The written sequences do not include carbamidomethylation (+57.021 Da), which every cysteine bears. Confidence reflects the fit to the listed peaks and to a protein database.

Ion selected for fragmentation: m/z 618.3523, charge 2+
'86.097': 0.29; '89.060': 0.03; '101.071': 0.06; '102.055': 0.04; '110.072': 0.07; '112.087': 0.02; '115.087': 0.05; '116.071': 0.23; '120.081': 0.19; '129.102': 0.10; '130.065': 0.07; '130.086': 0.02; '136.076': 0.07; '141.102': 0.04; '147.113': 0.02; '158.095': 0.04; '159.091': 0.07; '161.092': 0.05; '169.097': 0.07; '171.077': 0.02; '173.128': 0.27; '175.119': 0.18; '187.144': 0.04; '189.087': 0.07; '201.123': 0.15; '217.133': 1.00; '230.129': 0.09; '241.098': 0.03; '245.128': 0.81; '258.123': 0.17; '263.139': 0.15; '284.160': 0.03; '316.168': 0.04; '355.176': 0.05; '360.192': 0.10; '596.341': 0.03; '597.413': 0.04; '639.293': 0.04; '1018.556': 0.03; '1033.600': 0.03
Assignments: 175.119 [y1], 597.413 [y5], 201.123 [b2], 639.293 [b6], 158.095 [y1-NH3], 1018.556 [y9-NH3], 284.160 [b3-H2O], 173.128 [a2], 86.097 [imm L/I], 112.087 [imm R-NH3]
Leading candidate: TVTSLDLPVLR + a sodium ion in place of a proton (+21.982 Da) (site open) [40%]
Precursor neutral mass: 1234.690 Da

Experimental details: Protein cleavage by trypsin. These are HCD spectra.